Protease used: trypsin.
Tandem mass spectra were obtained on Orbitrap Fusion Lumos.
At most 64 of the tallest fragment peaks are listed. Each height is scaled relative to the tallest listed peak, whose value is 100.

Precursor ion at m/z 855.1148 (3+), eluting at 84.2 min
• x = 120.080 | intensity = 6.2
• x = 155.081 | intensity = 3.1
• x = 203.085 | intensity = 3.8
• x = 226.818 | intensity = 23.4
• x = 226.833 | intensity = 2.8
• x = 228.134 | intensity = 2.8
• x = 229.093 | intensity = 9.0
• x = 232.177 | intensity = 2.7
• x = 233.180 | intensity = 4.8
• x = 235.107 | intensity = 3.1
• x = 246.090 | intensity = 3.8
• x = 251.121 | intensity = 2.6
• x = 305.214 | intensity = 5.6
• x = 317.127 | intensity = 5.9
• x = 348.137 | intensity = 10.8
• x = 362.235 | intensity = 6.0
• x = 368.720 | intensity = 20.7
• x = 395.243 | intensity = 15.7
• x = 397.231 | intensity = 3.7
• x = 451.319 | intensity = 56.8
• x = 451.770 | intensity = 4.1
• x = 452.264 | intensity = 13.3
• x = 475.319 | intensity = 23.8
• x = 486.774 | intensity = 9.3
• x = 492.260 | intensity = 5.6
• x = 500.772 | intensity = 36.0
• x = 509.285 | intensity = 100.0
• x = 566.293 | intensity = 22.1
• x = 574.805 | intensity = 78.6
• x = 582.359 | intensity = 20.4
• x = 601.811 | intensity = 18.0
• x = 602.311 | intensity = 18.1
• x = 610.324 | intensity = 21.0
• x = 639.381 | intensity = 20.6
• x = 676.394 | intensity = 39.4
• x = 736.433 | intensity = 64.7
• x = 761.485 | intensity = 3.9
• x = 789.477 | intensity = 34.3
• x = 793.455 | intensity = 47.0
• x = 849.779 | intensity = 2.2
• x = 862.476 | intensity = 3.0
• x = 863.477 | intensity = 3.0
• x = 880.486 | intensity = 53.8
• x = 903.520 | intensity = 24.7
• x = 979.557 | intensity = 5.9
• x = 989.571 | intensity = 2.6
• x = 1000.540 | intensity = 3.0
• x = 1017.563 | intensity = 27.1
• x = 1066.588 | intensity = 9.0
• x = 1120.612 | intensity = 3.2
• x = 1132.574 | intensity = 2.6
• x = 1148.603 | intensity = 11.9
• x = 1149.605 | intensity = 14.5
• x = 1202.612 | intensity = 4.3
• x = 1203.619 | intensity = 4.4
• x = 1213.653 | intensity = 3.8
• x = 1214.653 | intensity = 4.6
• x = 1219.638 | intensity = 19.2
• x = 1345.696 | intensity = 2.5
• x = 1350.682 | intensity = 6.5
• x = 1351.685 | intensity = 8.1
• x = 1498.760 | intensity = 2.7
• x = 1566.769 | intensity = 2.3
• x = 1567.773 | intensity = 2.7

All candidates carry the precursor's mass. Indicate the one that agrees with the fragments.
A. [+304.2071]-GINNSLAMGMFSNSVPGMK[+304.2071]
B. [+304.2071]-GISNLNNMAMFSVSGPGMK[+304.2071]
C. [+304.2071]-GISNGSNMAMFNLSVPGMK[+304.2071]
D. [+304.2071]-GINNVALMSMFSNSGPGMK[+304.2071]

Option B: [+304.2071]-GISNLNNMAMFSVSGPGMK[+304.2071]. Matched ions (b and y): 8 for A, 20 for B, 8 for C and 10 for D.

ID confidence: 99%
Assignments:
m/z 736.433: y4+
m/z 451.319: y1+
m/z 880.486: y6+
m/z 793.455: y5+
m/z 676.394: b4+
m/z 789.477: b5+
m/z 1017.563: b7+
m/z 903.520: b6+
m/z 475.319: b2+
m/z 368.720: y4++
m/z 639.381: y3+
m/z 582.359: y2+
m/z 1219.638: b9+
m/z 1149.605: b8+ isotope
m/z 1148.603: b8+
m/z 229.093: internal-NN
m/z 1066.588: y8+
m/z 1351.685: b10+ isotope
m/z 1350.682: b10+
m/z 120.080: imm F
m/z 362.235: b1+
m/z 979.557: y7+
m/z 317.127: internal-NMA
m/z 305.214: whole tag
m/z 1214.653: y9+ isotope
m/z 1203.619: b9-NH3+ isotope
m/z 1202.612: b9-NH3+
m/z 761.485: a5+
m/z 246.090: internal-NM
m/z 1213.653: y9+
m/z 203.085: internal-MA
m/z 397.231: y5++
m/z 1120.612: a8+
m/z 155.081: internal-GP
m/z 235.107: internal-FS
m/z 863.477: y6-H2O+ isotope
m/z 862.476: y6-H2O+
m/z 1000.540: b7-NH3+
m/z 228.134: internal-NL
m/z 1567.773: b12-H2O+ isotope
m/z 989.571: a7+
m/z 1566.769: b12-H2O+